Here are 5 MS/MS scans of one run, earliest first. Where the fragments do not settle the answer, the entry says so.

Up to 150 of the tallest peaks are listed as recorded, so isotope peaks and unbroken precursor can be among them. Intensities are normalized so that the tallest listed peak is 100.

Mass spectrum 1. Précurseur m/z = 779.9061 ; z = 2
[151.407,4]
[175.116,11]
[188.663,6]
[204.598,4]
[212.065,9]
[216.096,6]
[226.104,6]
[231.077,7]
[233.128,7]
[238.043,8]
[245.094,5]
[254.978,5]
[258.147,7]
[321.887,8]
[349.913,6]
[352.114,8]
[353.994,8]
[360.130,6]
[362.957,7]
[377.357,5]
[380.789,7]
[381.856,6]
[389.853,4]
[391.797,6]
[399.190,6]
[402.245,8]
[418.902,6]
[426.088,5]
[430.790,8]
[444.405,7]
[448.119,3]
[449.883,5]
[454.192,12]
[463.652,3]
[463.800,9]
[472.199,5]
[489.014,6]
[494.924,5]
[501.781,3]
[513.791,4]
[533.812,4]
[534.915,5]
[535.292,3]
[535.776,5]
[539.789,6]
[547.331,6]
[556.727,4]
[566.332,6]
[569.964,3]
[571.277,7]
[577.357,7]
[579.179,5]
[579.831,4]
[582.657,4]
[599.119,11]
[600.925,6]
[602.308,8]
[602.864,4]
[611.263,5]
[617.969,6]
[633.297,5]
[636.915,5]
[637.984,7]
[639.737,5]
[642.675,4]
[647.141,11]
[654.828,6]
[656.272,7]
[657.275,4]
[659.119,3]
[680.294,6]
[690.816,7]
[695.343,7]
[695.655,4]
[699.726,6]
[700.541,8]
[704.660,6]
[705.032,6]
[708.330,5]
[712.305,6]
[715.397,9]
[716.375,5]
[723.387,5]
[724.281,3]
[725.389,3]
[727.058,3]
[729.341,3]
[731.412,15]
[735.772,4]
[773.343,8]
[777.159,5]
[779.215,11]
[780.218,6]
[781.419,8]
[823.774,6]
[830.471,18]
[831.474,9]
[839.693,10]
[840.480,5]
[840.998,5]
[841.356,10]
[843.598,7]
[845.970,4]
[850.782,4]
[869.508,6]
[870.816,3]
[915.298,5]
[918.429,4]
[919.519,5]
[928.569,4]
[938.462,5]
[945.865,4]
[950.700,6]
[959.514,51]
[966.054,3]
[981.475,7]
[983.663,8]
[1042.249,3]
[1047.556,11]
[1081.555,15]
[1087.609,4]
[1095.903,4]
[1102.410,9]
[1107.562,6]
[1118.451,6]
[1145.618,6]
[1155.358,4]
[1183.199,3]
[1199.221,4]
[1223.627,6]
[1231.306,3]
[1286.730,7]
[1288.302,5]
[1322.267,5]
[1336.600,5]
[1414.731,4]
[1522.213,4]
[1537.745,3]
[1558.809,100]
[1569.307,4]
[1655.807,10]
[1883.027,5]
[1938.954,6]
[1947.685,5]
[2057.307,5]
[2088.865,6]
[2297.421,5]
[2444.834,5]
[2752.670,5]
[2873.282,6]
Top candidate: LDNEKEVSPATLSR
P(correct): 0.90
Molecular formula: C65H111N19O25 | Protein: Cell surface glycoprotein (csg, P0DME1)
Fragment assignments: 175.12 is y(1), 731.41 is y(7), 830.47 is y(8), 959.51 is y(9), 1087.61 is y(10), 472.20 is b(4), 729.34 is b(6), 535.29 is y(10)-H2O²⁺, 454.19 is b(4)-H2O, 712.31 is b(6)-NH3, 1558.81 is p, 831.47 is y(8)+i

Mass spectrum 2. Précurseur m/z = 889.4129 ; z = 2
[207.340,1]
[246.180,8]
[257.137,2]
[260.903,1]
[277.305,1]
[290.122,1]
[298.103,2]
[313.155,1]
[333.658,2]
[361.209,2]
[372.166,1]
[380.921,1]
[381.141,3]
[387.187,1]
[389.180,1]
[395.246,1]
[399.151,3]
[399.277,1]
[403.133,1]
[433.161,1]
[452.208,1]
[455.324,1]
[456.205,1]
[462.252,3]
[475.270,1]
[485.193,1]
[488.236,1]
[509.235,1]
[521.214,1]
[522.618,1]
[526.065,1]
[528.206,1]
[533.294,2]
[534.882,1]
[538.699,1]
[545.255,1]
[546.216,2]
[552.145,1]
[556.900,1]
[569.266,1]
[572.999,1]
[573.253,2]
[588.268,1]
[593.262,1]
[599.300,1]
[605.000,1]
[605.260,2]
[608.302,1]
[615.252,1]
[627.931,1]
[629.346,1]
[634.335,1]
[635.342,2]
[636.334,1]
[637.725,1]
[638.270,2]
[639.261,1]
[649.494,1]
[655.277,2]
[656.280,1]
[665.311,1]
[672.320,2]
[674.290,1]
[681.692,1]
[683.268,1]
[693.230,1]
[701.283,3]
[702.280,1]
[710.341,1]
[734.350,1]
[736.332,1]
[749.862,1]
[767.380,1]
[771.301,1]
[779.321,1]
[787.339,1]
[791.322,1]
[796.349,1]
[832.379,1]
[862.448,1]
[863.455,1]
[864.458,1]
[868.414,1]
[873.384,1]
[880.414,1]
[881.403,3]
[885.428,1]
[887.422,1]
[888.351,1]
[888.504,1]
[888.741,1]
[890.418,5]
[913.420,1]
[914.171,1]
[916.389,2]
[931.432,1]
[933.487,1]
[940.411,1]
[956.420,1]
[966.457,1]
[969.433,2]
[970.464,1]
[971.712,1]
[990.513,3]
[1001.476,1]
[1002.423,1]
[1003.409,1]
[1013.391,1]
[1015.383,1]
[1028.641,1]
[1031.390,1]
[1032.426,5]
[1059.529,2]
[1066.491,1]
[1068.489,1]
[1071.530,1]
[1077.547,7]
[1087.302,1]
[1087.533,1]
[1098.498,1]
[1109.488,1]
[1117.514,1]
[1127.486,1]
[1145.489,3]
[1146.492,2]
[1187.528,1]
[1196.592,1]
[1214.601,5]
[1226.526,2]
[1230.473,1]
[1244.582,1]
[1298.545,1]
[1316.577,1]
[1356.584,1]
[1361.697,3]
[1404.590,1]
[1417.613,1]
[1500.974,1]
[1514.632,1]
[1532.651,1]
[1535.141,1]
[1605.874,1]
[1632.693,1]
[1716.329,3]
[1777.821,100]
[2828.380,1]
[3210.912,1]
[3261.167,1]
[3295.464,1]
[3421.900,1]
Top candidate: EDATFHSGADLTATDVK
P(correct): 0.99
Molecular formula: C75H116N20O30
Fragment assignments: 246.18 is y(2), 361.21 is y(3), 462.25 is y(4), 533.29 is y(5), 634.34 is y(6), 862.45 is y(8), 933.49 is y(9), 990.51 is y(10), 1077.55 is y(11), 1214.60 is y(12), 767.38 is y(15)²⁺, 701.28 is b(6), 916.39 is b(9), 1316.58 is b(13), 1417.61 is b(14), 1532.65 is b(15), 1059.53 is y(11)-H2O, 1196.59 is y(12)-H2O, 599.30 is y(12)-NH3²⁺, 298.10 is b(3)-H2O, 399.15 is b(4)-H2O, 546.22 is b(5)-H2O, 1013.39 is b(10)-H2O, 1514.63 is b(15)-H2O, 880.41 is p-H2O²⁺, 1777.82 is p, 372.17 is FHS internal, 387.19 is ATDV internal, 702.28 is b(6)+i

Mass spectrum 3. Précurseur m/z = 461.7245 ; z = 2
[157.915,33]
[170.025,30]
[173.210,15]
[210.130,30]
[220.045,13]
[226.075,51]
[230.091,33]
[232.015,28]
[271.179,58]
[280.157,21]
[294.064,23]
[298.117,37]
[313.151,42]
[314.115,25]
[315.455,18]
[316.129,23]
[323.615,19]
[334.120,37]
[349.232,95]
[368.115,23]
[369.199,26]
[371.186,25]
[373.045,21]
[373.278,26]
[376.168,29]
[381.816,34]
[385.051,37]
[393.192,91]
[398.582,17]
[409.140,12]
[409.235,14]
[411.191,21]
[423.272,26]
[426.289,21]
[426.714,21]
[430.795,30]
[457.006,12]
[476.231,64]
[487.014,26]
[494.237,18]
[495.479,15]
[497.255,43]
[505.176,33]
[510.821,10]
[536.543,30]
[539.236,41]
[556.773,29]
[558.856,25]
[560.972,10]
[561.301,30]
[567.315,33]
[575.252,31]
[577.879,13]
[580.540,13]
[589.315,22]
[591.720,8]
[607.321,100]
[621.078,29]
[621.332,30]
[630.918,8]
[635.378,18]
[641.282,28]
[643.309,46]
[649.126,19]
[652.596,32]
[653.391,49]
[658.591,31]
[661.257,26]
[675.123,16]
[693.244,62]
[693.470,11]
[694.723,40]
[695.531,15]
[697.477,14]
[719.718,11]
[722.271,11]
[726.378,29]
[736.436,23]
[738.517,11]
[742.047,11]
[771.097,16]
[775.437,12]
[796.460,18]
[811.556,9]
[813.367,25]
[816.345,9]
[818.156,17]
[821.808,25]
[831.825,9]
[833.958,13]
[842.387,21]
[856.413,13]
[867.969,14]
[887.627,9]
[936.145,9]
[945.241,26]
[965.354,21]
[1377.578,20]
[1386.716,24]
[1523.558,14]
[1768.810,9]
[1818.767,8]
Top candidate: EWLTSMR
P(correct): 0.85
Other candidates: other (prob. 0.15)
Molecular formula: C40H63N11O12S | Protein: ABC-type transport system periplasmicsubstrate-binding protein (ibp, Q9HR04)
Fragment assignments: 393.19 is y(3), 494.24 is y(4), 607.32 is y(5), 316.13 is b(2), 376.17 is y(3)-NH3, 476.23 is y(4)-H2O, 589.32 is y(5)-H2O, 298.12 is b(2)-H2O

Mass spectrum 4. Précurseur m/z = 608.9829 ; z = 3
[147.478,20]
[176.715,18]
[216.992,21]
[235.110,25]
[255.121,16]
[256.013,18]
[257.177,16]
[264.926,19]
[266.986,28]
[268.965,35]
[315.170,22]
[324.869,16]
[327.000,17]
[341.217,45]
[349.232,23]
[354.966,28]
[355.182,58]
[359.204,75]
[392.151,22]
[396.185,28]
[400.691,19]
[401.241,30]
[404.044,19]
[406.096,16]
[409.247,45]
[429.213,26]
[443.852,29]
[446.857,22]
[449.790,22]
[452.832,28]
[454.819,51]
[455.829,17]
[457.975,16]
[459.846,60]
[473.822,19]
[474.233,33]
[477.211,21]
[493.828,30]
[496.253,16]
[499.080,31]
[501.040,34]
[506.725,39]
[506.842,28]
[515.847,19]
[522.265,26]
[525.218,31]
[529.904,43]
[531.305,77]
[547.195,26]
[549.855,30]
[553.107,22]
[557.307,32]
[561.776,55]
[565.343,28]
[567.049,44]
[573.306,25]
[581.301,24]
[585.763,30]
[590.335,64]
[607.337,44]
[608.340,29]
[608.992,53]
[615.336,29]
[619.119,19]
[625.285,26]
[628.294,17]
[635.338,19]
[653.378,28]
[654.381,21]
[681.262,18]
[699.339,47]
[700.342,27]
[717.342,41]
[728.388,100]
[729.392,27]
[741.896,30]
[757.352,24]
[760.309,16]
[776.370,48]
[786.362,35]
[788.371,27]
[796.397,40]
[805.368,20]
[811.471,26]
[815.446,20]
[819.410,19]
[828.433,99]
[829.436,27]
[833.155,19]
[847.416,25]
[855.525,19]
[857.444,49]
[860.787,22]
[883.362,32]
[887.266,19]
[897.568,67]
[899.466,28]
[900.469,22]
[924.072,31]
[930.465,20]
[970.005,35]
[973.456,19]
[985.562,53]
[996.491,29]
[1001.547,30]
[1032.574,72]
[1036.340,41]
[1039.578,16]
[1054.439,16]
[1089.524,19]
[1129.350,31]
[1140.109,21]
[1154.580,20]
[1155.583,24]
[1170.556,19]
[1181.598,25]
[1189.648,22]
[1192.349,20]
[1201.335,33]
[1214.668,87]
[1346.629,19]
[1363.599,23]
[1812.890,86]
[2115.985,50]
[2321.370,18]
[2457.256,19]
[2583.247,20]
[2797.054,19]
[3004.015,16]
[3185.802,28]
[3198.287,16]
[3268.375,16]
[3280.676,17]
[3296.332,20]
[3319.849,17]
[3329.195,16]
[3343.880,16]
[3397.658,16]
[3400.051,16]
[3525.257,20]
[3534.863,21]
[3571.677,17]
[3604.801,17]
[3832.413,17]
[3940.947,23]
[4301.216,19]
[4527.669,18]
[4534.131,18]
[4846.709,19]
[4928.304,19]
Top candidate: LSVNGSIPSALSGPADSPR
P(correct): 0.90
Molecular formula: C77H129N23O28 | Protein: Ba3-type terminal oxidase subunit I (cbaA, A0A510N8L2)
Fragment assignments: 359.20 is y(3), 474.23 is y(4), 699.34 is y(7), 786.36 is y(8), 899.47 is y(9), 1154.58 is y(12), 1039.58 is b(11), 625.29 is y(6)-NH3, 847.42 is y(18)-H2O²⁺, 700.34 is y(7)+i, 900.47 is y(9)+i, 1155.58 is y(12)+i

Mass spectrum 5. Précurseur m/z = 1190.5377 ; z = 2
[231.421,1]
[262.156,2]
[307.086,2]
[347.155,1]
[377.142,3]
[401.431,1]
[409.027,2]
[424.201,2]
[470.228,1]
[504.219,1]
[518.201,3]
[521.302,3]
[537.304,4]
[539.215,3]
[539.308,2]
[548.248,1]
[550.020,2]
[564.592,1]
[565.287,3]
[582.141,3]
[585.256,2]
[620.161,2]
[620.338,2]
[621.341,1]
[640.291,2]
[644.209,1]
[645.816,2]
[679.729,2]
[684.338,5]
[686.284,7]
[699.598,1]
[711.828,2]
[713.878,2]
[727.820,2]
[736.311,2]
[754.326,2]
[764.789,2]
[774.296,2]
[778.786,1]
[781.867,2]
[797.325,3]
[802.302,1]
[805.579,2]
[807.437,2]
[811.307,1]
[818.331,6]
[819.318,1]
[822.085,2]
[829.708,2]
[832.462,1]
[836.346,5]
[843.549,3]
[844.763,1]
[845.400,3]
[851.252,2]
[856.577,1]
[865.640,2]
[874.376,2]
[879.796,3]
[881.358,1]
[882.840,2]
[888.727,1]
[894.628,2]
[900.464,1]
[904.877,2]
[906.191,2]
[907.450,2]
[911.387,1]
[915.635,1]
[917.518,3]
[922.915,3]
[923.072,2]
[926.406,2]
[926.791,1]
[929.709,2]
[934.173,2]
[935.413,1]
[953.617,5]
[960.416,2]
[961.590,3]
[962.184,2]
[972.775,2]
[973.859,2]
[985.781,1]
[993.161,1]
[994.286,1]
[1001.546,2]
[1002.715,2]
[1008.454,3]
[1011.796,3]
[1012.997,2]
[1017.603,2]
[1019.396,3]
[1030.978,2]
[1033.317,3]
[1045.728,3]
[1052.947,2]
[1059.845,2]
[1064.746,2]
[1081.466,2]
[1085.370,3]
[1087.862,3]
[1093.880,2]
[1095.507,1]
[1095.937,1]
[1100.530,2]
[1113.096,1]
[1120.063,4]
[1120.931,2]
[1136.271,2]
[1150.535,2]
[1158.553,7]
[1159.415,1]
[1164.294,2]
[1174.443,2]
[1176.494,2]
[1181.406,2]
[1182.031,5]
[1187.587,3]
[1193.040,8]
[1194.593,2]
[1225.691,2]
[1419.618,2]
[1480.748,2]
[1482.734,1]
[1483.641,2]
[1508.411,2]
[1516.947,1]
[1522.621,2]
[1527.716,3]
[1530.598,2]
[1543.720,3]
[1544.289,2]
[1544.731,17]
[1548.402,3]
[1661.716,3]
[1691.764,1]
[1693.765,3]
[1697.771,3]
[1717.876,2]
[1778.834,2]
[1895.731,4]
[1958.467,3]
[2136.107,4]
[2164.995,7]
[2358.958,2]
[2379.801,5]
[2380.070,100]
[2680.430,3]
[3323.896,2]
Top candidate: TDGTLNSM(ox)PFNSSNTIM(ox)LYNK
P(correct): 0.60
Other candidates: other (prob. 0.40)
Fragment assignments: 537.30 is y(4), 684.34 is y(5), 1544.73 is y(13), 836.35 is b(8), 620.34 is y(5)-CH4SO, 1480.75 is y(13)-CH4SO, 1527.72 is y(13)-NH3, 470.23 is b(5)-H2O, 585.26 is b(6)-NH3, 818.33 is b(8)-H2O, 819.32 is b(8)-NH3, 1176.49 is b(11)-H2O, 1182.03 is p-NH3²⁺, 2380.07 is p, 621.34 is y(5)-CH4SO+i

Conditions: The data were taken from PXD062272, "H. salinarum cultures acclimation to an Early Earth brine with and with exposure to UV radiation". Species of origin: Halobacterium salinarum NRC-1. Cell envelopes isolated by ultracentrifugation and sucrose gradient; proteins isolated by methanol/chloroform/water extraction, then reduced, alkylated, trypsin-digested and C18-desalted; reversed-phase UHPLC on ESI-Q-TOF (maXis II), positive mode, data-dependent MS/MS. The sample: strain: NRC-1; material: cell envelope extract; extract: cell envelope proteins, tryptic digest. The digesting enzyme was trypsin. Instrument of acquisition: maXis.